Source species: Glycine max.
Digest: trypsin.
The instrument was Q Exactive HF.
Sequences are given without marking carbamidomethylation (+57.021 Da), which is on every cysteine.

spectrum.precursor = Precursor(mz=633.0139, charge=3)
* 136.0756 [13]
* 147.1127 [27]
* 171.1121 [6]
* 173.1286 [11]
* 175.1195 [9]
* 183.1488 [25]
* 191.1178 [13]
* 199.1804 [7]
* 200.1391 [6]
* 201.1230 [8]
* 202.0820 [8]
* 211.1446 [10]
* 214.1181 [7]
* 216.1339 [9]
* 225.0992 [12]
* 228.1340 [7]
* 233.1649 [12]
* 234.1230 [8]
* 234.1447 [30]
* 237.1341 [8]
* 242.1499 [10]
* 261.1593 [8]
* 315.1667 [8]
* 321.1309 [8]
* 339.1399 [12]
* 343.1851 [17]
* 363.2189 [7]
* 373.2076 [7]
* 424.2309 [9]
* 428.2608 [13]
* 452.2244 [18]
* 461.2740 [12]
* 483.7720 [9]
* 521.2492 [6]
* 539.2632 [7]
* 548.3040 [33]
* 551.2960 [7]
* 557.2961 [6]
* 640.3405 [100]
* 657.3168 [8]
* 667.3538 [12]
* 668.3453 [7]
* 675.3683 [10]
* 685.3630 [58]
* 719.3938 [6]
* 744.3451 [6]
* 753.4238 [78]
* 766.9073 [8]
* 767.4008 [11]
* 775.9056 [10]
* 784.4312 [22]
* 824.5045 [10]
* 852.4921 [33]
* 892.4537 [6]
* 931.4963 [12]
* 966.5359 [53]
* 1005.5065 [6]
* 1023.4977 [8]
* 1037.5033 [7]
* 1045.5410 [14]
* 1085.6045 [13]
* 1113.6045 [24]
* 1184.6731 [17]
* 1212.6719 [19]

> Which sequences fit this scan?
ASIRPDIVNFVHSNISK (confidence 99%)

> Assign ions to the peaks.
mz,ion
147.11,y1+
173.13,internal SI-CO
200.14,internal NI-CO
201.12,internal SI
202.08,internal SN
214.12,internal VN
216.13,y2-H2O+
225.10,internal HS
228.13,internal NI
234.14,y2+
237.13,internal VH
315.17,internal SNI
321.13,internal HSN-H2O
339.14,internal HSN
343.19,y6++
428.26,b4+
452.22,internal HSNI
461.27,y4+
483.77,b9++
548.30,y5+
640.34,b6+
667.35,y6-H2O+
675.37,b12++
685.36,y6+
753.42,b7+
766.91,b14-H2O++
767.40,y7-NH3+
775.91,b14++
784.43,y7+
852.49,b8+
931.50,y8+
966.54,b9+
1045.54,y9+
1085.60,a10+
1113.60,b10+
1184.67,a11+
1212.67,b11+

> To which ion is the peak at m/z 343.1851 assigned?
Peak at m/z 343.1851, assigned y6++: the last 6 residues (HSNISK), charge 2+.

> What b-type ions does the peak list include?
b4, b6, b7, b8, b9, b10, b11, b12 and b14.

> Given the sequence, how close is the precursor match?
Theoretical m/z = 633.0145, thus error = -1.0 ppm.

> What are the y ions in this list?
y1, y2, y4, y5, y6, y7, y8 and y9.